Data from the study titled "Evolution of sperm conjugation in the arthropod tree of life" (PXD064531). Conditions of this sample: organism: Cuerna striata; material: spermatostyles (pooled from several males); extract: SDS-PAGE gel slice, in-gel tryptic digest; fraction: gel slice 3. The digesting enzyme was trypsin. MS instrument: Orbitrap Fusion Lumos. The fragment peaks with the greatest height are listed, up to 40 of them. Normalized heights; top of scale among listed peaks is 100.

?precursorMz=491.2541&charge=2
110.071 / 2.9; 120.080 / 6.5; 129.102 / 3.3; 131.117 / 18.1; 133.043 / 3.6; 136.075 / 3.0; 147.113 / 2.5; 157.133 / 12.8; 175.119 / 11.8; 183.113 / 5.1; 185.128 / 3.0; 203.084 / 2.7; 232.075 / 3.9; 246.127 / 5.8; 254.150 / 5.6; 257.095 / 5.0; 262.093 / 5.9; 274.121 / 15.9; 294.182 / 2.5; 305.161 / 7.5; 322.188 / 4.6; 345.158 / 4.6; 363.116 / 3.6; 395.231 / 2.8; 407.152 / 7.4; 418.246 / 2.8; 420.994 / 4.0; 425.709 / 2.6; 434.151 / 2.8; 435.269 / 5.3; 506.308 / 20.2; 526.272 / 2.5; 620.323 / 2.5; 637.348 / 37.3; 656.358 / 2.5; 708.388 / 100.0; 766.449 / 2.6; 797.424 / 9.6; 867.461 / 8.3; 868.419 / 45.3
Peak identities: y1 = 175.119, y2 = 322.188, y3 = 435.269, y4 = 506.308, y5 = 637.348, y6 = 708.388, y7 = 868.419, b2 = 274.121, b3 = 345.158, y2-NH3 = 305.161, y3-NH3 = 418.246, y5-NH3 = 620.323, a2 = 246.127, int AI-CO = 157.133, int AI = 185.128, int AM = 203.084, int C(cam)A = 232.075, int C(cam)AM = 363.116, int C(cam)AMA = 434.151, imm. F = 120.080, imm. C(cam) = 133.043
Candidate sequences:
* LC(cam)AMAIFR (confidence 99%)
Mods: carbamidomethylation on C2
Calculated monoisotopic mass: 980.4936 Da
Intensity explained: 76%
Cleavages seen: 7 of 7